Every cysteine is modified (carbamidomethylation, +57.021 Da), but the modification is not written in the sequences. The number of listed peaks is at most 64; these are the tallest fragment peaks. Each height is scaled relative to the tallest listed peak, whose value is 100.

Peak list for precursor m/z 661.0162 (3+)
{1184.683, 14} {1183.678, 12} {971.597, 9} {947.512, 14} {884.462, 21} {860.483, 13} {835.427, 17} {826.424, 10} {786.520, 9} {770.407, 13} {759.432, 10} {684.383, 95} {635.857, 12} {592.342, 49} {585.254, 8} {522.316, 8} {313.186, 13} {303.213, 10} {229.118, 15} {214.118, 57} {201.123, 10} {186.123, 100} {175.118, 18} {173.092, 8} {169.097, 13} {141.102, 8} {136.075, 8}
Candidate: NVVEGDPSPDGQGTLVIKR (firm, 99%)
Mods: none
Formula: C84H141N25O30
Calculated monoisotopic mass: 1980.0276 Da
Explained intensity: 80%
Backbone bonds with an ion: 10 of 18
Observed mass: 1980.027 Da
Order taken from the database: N1-V2, G5-D6, P9-D10, G11-Q12, G13-I17
Ions assigned: y1 (175.12) | a2 (186.12) | internal VE-CO (201.12) | b2 (214.12) | internal VE (229.12) | y2 (303.21) | b3 (313.19) | y11^2 (592.34) | y12^2 (635.86) | y13^2 (684.38) | y15^2 (770.41) | y7 (786.52) | y17^2 (884.46) | y9 (971.60) | y11 (1183.68) | y11 13C (1184.68)

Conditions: Enzymatic digestion was performed using trypsin. Instrument: Orbitrap Astral.